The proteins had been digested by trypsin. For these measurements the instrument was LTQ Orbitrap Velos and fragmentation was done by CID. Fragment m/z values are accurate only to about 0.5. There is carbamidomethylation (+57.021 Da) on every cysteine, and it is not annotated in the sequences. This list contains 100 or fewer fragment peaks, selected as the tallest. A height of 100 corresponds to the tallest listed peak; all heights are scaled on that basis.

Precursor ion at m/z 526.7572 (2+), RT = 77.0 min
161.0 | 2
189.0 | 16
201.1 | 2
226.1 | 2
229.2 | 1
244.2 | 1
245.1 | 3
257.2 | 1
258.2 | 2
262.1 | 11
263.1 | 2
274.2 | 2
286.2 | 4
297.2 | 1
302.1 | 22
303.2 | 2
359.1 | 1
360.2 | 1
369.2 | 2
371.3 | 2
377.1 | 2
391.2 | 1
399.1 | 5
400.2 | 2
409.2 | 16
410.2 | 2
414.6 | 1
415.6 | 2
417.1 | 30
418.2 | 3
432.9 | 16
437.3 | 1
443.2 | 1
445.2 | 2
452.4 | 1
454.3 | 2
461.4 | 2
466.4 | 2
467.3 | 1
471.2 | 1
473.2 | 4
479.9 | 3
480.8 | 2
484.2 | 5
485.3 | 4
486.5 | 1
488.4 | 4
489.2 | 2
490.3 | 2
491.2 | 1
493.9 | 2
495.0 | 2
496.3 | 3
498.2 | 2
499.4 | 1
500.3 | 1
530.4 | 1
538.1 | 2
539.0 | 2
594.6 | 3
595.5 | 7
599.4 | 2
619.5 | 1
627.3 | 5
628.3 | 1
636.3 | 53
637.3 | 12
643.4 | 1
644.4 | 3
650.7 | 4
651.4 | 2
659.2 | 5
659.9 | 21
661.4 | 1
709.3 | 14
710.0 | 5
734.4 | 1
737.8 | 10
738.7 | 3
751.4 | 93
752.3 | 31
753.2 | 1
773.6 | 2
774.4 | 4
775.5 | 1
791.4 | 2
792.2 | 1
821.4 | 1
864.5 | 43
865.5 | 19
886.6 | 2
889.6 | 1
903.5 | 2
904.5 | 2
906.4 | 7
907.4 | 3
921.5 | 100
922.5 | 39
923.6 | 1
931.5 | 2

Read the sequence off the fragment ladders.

A precursor at m/z 526.7572 with charge 2+ means a neutral mass of 1051.500 Da.

y series from the C-terminal end, starting value H2O + H+ (19.018):
y2 262.1: +243.1 = a gap (could be D + K/Q, or E + N, or G + W, or R + S, in either order)
y3 409.2: +147.1 = F
y5 636.3: +227.1 = a gap (could be A + R, or K/Q + V, or L/I + N, in either order)
y6 751.4: +115.1 = D
y7 864.5: +113.1 = L/I
y8 921.5: +57.0 = G
Last y -> MH+ (whole peptide): 131.0 = M

b ladder (N-terminus first), start = proton (1.007):
b2 189.0: +188.0 = a gap (could be G + M, or S + T, in either order)
b3 302.1: +113.1 = L/I
b4 417.1: +115.0 = D
b6 644.4: +227.3 = a gap (could be A + R, or K/Q + V, or L/I + N, in either order)
b8 906.4: +262.0 = a gap (could be D + F, or D + M(+15.99), or M + M, or V + Y, in either order)
(MH+ - H2O) less the final b ion: 128.1 = K/Q

b 906.4 plus y 262.1 differs from the neutral mass plus two protons by 115.0 = D

These steps get as far as MGLD[227.3]FD(K/Q), leaving the gaps open. Read L as L or I.

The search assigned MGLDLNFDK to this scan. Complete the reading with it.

227.3 Da is LN, whose residues add up to 227.127.
Its calculated mass is 1051.501 Da, and the precursor gives 1051.500.

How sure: near certain
Explained peaks: {"b2": 189.0, "y2-NH3": 245.1, "y2": 262.1, "b3": 302.1, "b4-H2O": 399.1, "y3": 409.2, "y3 isotope": 410.2, "b4": 417.1, "b4 isotope": 418.2, "y7++": 432.9, "b6-NH3": 627.3, "b6-NH3 isotope": 628.3, "y5": 636.3, "y5 isotope": 637.3, "b6": 644.4, "y6": 751.4, "y6 isotope": 752.3, "b7-NH3": 774.4, "b7-NH3 isotope": 775.5, "y7": 864.5, "y7 isotope": 865.5, "y8-NH3": 904.5, "b8": 906.4, "b8 isotope": 907.4, "y8": 921.5, "y8 isotope": 922.5}